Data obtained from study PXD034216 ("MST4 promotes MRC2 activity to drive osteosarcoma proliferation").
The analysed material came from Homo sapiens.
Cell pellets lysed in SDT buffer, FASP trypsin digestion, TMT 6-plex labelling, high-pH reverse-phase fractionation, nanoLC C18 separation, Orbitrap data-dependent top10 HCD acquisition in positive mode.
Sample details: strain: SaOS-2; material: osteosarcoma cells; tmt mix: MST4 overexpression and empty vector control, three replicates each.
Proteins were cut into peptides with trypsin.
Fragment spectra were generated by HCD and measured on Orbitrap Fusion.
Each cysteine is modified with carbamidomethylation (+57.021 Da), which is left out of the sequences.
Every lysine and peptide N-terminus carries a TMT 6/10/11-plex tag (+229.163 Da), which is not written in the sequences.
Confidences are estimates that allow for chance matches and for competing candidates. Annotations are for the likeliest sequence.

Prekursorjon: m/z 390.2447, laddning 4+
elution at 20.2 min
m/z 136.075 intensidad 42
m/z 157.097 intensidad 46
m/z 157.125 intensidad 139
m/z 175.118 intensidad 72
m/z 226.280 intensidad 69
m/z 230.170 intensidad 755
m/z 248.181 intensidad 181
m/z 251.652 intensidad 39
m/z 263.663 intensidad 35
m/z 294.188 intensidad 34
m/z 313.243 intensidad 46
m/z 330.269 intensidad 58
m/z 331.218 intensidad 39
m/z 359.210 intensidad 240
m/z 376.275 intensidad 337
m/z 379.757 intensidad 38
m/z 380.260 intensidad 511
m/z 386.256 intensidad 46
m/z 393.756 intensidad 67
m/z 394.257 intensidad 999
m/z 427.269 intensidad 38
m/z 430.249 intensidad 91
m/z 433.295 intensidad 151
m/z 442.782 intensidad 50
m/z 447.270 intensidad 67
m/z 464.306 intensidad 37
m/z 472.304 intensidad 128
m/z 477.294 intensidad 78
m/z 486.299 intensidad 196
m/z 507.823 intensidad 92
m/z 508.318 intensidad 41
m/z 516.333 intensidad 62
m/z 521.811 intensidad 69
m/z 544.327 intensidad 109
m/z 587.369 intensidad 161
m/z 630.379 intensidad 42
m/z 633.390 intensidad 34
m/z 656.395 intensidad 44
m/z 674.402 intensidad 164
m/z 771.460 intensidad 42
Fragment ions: 376.275 (y1); 433.295 (y2); 516.333 (y3); 587.369 (y4); 294.188 (y4(2+)); 674.402 (y5); 771.460 (y6); 359.210 (b1); 430.249 (b2); 394.257 (b3(2+)); 442.782 (b4(2+)); 486.299 (b5(2+)); 656.395 (y5-18); 477.294 (b5-18(2+)); 331.218 (a1); 230.170 (whole tag)
Best match: EAKPSAT[Dehydrated]GK (90%)
Modified residues: dehydration on T7 | Calculated monoisotopic mass: 1556.9495 Da | Intensity explained: 63% | Cleavages seen: 8 of 8 | From protein: G2/mitotic-specific cyclin-B1 (CCNB1, P14635) | Observed mass: 1556.950 Da | Order taken from the database: none